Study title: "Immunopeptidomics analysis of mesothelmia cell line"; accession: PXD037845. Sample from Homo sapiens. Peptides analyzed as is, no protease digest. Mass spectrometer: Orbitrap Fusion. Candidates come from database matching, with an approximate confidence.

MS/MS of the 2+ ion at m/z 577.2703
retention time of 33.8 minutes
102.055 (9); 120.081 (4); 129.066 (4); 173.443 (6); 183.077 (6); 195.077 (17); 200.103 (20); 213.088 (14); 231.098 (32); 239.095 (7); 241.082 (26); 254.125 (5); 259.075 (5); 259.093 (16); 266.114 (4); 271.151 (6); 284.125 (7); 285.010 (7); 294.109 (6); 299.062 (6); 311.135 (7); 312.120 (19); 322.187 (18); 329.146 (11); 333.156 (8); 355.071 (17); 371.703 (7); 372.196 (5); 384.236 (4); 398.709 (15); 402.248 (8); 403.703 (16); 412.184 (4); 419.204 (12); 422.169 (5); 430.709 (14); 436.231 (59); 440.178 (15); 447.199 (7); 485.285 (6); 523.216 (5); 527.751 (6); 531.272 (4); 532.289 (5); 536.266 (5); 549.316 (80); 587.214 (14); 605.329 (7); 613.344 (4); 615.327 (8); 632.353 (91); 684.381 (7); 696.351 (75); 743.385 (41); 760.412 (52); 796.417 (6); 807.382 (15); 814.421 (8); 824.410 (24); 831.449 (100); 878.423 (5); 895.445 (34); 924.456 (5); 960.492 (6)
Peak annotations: 322.187 y2 +RF; 436.231 y3 +N; 549.316 y4 +I; 696.351 y5 +M[+15.9949]; 824.410 y6 +Q; 895.445 y7 +A; 259.093 b2 +EE; 419.204 y3-NH3; 532.289 y4-NH3; 632.353 y5-CH4SO; 760.412 y6-CH4SO; 807.382 y6-NH3; 831.449 y7-CH4SO; 878.423 y7-NH3; 960.492 y8-CH4SO; 241.082 b2-H2O; 312.120 b3-H2O; 440.178 b4-H2O; 587.214 b5-H2O; 924.456 b8-CH4SO; 102.055 a1; 231.098 a2; 200.103 AQ internal; 271.151 NR internal; 311.135 EAQ-H2O internal; 329.146 EAQ internal; 384.236 INR internal; 531.272 M[+15.9949]INR internal; 120.081 Imm-F
Peptide call: EEAQM[+15.9949]INRF - firm
Formula: C48H76N14O17S
Monoisotopic mass: 1152.5234 Da
Bonds covered: 6 of 8
From protein: Ankyrin repeat and SOCS box protein 6 (ASB6, Q9NWX5)
Stretches of unproven order: R8-F9